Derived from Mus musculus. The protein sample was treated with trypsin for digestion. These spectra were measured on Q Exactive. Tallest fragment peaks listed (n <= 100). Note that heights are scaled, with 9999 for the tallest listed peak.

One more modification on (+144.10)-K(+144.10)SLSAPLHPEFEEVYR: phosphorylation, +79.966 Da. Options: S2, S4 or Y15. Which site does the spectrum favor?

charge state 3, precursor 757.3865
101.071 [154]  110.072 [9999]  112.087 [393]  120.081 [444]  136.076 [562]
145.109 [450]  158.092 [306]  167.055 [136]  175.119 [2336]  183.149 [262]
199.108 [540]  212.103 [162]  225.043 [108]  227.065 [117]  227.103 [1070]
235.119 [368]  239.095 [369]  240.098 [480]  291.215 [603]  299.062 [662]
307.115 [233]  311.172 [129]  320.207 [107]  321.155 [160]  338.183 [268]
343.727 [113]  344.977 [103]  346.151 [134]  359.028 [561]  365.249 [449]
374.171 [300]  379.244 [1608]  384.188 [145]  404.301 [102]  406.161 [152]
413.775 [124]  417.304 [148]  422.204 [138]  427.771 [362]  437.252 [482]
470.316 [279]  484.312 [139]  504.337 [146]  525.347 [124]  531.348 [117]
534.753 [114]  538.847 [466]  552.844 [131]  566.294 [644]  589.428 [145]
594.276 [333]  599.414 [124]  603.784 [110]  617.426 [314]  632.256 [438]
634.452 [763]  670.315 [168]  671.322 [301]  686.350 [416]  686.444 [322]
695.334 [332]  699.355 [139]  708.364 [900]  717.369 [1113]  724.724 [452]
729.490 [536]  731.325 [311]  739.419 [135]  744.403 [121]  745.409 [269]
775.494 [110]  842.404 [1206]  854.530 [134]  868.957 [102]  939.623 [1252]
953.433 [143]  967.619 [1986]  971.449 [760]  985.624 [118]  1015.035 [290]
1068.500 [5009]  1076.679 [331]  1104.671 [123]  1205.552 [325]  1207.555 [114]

The assignment to S4 agrees with b2 at 504.337 and b3 at 617.426, while the assignment to S2 does not. On the basis of y6 at 842.404, y7 at 971.449 and y8 at 1068.500, the site that fits is S4, not Y15. S4 bears the modification, and the peptide is (+144.10)-K(+144.10)SLS(+79.97)APLHPEFEEVYR.

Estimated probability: 0.98
Fragment matches: 110.072 (imm(H)); 1068.500 (y8); 175.119 (y1); 967.619 (b7-H3PO4); 379.244 (b5-H3PO4++); 842.404 (y6); 227.103 (internal PE); 971.449 (y7); 566.294 (y4); 136.076 (imm(Y)); 199.108 (internal PE-CO); 437.252 (y3); 724.724 (precursor-H3PO4+++); 145.109 (cleaved tag); 120.081 (imm(F)); 632.256 (internal PEFEE); 112.087 (imm(R-NH3)); 235.119 (internal HP); 427.771 (b6-H3PO4++); 594.276 (y9-H2O++); 695.334 (y5); 1205.552 (y9); 686.444 (b4-H3PO4); 617.426 (b3); 731.325 (internal PEFEEV); 158.092 (y1-NH3); 374.171 (internal PEF); 338.183 (y2); 321.155 (y2-NH3); 406.161 (internal EFE); 417.304 (b1); 504.337 (b2); 589.428 (a3); 953.433 (y7-H2O); 484.312 (b7-H3PO4++); 699.355 (y11-H2O++); 739.419 (b11-H3PO4++); 854.530 (b6-H3PO4); 552.844 (b8-H3PO4++); 599.414 (b3-H2O); 1104.671 (b8-H3PO4); 534.753 (y8++); 343.727 (b4-H3PO4++)